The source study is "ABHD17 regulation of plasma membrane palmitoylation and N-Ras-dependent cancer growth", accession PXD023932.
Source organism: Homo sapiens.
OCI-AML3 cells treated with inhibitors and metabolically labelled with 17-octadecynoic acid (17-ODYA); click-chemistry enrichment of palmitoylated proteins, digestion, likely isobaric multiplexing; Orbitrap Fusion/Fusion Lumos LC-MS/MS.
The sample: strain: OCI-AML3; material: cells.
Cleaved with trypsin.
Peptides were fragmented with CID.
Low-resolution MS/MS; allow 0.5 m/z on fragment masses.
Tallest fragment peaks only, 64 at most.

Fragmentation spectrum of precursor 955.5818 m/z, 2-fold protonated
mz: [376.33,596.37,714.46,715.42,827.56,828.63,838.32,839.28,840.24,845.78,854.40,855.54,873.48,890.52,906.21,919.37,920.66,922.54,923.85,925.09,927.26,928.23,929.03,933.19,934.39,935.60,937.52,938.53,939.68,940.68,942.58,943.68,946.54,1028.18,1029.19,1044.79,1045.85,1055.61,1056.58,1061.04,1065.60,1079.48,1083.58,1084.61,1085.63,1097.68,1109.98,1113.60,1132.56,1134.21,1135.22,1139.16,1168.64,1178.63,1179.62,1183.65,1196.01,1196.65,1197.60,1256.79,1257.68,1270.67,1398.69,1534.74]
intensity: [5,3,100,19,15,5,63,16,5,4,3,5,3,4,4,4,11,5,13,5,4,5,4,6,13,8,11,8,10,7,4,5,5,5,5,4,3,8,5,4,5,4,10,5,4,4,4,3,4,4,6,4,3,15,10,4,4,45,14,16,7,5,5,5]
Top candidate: VTLVVGASQDIIPQLK[+229.1629] - 99%
Modifications: a TMT 6/10/11-plex tag on K16
Calculated monoisotopic mass: 1909.1451 Da
Explained intensity: 47%
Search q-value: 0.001
Protein match: Catechol O-methyltransferase (COMT, P21964)
Protein positions: 162-177
Fragment assignments: 376.33: y1, 714.46: y4, 715.42: y4 13C, 827.56: y5, 828.63: y5 13C, 906.21: y15 2+, 922.54: y6-H2O, 942.58: a10, 946.54: parent-H2O 2+, 1055.61: y7, 1056.58: y7 13C, 1065.60: b11-H2O, 1083.58: b11, 1084.61: b11 13C, 1168.64: a12, 1178.63: b12-H2O, 1183.65: y8, 1196.65: b12, 1197.60: b12 13C, 1270.67: y9, 1534.74: b15